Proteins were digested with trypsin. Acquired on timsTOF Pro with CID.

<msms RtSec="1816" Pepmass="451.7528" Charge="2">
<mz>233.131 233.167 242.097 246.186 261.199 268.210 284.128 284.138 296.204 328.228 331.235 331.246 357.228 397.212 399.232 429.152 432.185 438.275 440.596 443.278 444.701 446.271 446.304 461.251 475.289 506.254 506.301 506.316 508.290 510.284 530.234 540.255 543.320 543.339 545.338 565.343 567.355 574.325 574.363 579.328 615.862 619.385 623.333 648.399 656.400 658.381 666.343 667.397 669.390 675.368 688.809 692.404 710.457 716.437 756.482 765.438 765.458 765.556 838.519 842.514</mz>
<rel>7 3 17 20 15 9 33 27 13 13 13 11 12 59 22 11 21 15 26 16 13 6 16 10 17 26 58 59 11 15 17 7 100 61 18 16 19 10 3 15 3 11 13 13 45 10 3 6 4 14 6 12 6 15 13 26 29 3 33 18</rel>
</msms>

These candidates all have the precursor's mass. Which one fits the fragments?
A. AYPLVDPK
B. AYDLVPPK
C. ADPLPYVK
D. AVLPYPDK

C
Matched b and y ions per candidate: 0 for A, 0 for B, 6 for C and 0 for D.

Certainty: 95%
Explained peaks: {"246.186": "y2", "506.301": "y4", "619.385": "y5", "716.437": "y6", "284.128": "b3", "397.212": "b4"}